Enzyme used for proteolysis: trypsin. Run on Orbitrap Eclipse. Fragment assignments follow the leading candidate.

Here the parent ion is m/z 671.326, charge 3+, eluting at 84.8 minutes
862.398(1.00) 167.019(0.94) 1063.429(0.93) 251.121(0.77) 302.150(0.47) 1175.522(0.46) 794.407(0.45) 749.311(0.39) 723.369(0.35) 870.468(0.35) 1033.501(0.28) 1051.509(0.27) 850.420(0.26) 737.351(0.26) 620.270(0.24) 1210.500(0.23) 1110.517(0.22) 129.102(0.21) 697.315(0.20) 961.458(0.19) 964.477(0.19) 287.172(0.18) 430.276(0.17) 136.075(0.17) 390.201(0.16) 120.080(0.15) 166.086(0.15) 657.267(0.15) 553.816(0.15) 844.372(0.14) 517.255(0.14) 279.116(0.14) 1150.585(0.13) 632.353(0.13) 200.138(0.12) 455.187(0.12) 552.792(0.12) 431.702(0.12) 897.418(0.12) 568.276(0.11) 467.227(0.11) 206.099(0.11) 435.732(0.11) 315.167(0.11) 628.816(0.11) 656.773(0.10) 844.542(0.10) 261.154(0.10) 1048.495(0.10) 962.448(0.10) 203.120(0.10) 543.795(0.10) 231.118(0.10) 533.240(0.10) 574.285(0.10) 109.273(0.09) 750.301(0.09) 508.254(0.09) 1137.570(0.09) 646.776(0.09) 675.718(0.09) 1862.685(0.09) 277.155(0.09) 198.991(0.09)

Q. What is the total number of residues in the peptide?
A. Residues: 18.

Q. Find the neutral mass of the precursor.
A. 2010.956 Da, i.e. (m/z − 1.00728) × 3.

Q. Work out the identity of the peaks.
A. 862.398 y7, 749.311 y6, 1033.501 b10-H2O, 1051.509 b10, 737.351 b7, 620.270 y5, 961.458 y8, 964.477 b9, 287.172 b3, 136.075 imm Y, 120.080 imm F, 166.086 y1, 517.255 b10-H2O²⁺, 1150.585 b11, 200.138 b2, 455.187 internal-ESHT, 431.702 y7²⁺, 467.227 internal-IESH, 315.167 internal-LNS, 1048.495 y9, 962.448 y17-NH3²⁺, 533.240 y4, 574.285 b6

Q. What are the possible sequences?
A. AKSEGTYLNSVIESHTEF (confidence 0.99)

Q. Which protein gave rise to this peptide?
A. Isoleucine--tRNA ligase, cytoplasmic (IARS1, P41252), residues 1015 to 1032.

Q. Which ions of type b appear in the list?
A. b2, b3, b6, b7, b9, b10 and b11.

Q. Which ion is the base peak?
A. The peak at m/z 862.398 belongs to y7, i.e. the last 7 residues (IESHTEF), charge 1+.

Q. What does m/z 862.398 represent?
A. m/z 862.398 is y7: the last 7 residues (IESHTEF), charge 1+.